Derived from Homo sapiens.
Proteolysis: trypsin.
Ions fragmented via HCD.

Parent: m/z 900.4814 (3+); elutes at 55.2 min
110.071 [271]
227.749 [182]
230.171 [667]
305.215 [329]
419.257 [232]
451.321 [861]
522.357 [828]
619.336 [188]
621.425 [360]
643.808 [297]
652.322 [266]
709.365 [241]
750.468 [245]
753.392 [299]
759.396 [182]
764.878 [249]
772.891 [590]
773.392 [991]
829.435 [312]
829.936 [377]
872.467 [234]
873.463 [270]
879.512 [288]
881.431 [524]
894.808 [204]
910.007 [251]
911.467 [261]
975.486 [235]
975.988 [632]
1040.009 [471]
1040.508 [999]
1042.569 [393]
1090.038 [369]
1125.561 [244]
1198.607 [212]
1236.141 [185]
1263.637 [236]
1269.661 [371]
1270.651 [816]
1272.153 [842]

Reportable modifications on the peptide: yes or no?
Modified: yes (a TMTpro tag on the N-terminus and a TMTpro tag on K17).

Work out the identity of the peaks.
451.321 y1 +K[TMTpro]; 522.357 y2 +A; 621.425 y3 +V; 750.468 y4 +E; 879.512 y5 +E; 1042.569 y6 +Y; 910.007 y12 2+; 419.257 b1 +[TMTpro]-N; 619.336 b3 +AE; 881.431 b5 +FD; 652.322 b8 2+ +RHE; 772.891 b10 2+ +IQ; 829.435 b11 2+ +I; 975.486 b13 2+ +YE; 1040.009 b14 2+ +E; 643.808 b8-NH3 2+; 894.808 precursor-NH3 3+; 110.071 immonium H; 305.215 intact tag; 773.392 b10 2+ iso1; 829.936 b11 2+ iso1; 1040.508 b14 2+ iso1

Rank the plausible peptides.
* [TMTpro]-NAEFDRHEIQIYEEVAK[TMTpro] (99%)

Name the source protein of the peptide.
Protein PALS2 (PALS2, Q9NZW5), residues 316 to 332.

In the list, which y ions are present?
y1, y2, y3, y4, y5, y6 and y12.

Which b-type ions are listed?
b1, b3, b5, b8, b10, b11, b13 and b14.